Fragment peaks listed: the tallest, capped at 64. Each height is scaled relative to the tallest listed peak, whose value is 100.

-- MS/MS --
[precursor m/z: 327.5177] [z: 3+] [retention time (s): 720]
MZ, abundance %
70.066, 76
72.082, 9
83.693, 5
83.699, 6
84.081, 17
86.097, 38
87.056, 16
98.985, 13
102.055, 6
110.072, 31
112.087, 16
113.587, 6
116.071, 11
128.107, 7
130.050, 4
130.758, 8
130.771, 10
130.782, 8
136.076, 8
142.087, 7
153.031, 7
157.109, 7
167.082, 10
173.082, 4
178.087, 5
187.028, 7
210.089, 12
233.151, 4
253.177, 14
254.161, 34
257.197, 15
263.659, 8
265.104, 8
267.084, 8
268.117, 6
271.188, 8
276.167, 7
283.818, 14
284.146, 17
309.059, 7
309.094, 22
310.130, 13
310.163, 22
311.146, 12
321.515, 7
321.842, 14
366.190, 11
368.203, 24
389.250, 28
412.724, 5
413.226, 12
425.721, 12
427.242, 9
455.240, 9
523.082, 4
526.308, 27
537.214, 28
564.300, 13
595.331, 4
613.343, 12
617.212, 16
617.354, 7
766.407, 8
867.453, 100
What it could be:
1) RPNSHRTL | 99%
Modified residues: none; Elemental formula: C40H69N17O12; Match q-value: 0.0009; Taxon: Homo sapiens; Measured neutral mass: 979.531 Da; Stretches of unproven order: T7-L8
Peak identities:
  233.151 y2
  389.250 y3
  526.308 y4
  263.659 y4++
  613.343 y5
  412.724 y7++
  254.161 b2
  368.203 b3
  455.240 b4
  595.331 y5-H2O
  366.190 b6-NH3++
  427.242 a4
  321.515 precursor-H2O+++
  321.842 precursor-NH3+++
  70.066 immonium P
  86.097 immonium L/I
  87.056 immonium N
  110.072 immonium H
  112.087 immonium R-NH3

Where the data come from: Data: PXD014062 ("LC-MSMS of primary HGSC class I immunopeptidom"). The material is from Homo sapiens. Experimental condition: material: ovarian tumor tissue; clinical group: high-grade serous ovarian carcinoma; extract: MHC class I immunoprecipitated peptides (W6/32). The workflow contained no protease digestion step. What were the spectra measured on? Q Exactive HF.